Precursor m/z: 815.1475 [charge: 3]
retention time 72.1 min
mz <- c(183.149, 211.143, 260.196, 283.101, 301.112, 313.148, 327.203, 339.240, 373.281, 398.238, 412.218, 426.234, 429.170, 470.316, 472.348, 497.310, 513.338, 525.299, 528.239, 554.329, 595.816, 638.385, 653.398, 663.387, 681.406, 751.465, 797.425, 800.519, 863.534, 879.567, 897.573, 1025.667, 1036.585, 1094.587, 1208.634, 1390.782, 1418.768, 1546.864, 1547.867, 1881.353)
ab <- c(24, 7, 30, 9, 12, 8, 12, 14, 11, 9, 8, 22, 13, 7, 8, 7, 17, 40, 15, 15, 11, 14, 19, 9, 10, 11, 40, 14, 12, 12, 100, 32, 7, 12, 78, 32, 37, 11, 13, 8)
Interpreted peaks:
- 260.196: y2 +LK
- 373.281: y3 +I
- 472.348: y4 +V
- 800.519: y8
- 897.573: y9 +P
- 1025.667: y10 +K
- 513.338: y10(2+)
- 301.112: b3 +DGQ
- 429.170: b4 +Q
- 528.239: b5 +V
- 797.425: b7 +LR
- 1094.587: b10 +PLS
- 1208.634: b11 +N
- 1418.768: b13 +PI
- 1546.864: b14 +K
- 879.567: y9-18
- 283.101: b3-18
- 595.816: b11-18(2+)
- 1390.782: a13
- 183.149: PL-28 internal
- 211.143: PL internal
- 313.148: PTGG internal
- 327.203: KPT internal
- 339.240: PIK internal
- 412.218: PLSN internal
- 426.234: PTGGL internal
- 525.299: PTGGLV internal
- 1547.867: b14 isotope
Call: DGQQVLRPLSNPIKPTGGLVILK
Posterior probability: 0.99
Modified residues: none | Elemental formula: C110H191N31O31 | Calculated monoisotopic mass: 2442.4322 Da | Share of listed intensity explained: 83% | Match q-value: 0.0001 | Source protein: Dihydroxy-acid dehydratase (ilvD, A0A0K2GGT9) | Position in protein: 362-384 | Organism: Nitrospira moscoviensis | Neutral mass: 2442.421 Da | Order taken from the database: D1-Q3, L6-R7, P8-S10, P12-I13, T16-L19, L22-K23

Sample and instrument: Organism of origin: Nitrospira moscoviensis. The sample: run type: fraction series; strain: M-1; genome: NZ_CP011801.1; material: cells; medium: NOB mineral salts medium with nitrite; setting: membrane bioreactor, steady state; extract: soluble protein fraction, high pH reversed-phase fractionated; fraction: high pH fraction 7. Protease used: trypsin. The instrument used was Q Exactive.